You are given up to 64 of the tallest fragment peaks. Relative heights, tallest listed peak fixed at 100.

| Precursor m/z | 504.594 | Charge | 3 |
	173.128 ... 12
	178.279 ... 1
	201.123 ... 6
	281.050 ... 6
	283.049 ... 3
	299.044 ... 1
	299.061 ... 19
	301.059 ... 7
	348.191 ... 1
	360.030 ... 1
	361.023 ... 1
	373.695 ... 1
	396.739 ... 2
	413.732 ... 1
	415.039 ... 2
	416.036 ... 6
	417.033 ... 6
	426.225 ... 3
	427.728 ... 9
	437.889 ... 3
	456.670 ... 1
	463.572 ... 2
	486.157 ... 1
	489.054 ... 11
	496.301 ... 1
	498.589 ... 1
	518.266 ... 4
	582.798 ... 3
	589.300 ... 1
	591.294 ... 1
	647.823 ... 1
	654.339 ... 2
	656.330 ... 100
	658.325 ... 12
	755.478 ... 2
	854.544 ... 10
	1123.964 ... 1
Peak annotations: y4 (518.266) | y5 +A (589.300) | y6 +S(-h2o) (658.325) | y10^2 (582.798) | y11^2 +F (656.330) | y11^3 (437.889) | b2 +SI (201.123) | b3 +F (348.191) | b7^2 (427.728) | y11-NH3^2 (647.823) | a2 (173.128) | precursor-H2O^3 (498.589)
Call: SIFQHIQS(-h2o)AQSQR (prob. 40%)

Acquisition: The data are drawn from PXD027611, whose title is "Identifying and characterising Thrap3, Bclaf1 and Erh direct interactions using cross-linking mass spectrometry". organism=Mus musculus. Protein digestion was performed with trypsin. Instrument: Orbitrap Fusion Lumos; fragmentation: CID.